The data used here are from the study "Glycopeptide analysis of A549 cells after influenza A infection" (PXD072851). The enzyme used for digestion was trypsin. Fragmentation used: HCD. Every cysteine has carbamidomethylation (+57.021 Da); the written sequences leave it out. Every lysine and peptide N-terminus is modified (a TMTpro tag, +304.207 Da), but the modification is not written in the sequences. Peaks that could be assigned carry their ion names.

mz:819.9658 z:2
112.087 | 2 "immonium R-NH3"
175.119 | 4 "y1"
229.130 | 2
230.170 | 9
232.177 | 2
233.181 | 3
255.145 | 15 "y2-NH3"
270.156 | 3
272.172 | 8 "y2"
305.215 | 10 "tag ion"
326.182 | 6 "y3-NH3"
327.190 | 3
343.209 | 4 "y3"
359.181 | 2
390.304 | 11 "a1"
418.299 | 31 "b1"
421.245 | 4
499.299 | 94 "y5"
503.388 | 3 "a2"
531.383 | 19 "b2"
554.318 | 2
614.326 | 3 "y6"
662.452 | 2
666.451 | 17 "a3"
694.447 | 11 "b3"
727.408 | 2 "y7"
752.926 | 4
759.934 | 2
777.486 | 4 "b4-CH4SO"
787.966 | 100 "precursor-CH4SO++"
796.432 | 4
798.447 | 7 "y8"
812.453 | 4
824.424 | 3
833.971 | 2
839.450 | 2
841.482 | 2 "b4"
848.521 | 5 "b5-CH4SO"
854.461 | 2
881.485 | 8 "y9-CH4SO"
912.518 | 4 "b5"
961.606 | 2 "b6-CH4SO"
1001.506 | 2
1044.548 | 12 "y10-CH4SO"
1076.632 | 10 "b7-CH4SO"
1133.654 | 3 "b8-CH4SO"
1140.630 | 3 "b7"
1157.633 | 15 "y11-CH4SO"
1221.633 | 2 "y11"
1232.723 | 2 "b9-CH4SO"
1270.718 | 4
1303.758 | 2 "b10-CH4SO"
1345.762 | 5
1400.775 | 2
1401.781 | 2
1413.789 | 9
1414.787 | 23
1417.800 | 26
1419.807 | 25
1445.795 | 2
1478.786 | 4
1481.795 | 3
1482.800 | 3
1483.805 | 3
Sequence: LLYM(+15.99)AIDGVAPR [99%]
Mods: oxidation on M4
Molecular formula: C68[13C]7H124N16[15N]2O20S
Explained intensity: 72%
Backbone bonds with an ion: 10 of 11
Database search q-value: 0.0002
Taxon: Homo sapiens
Neutral mass: 1637.917 Da
Stretches of unproven order: G8-V9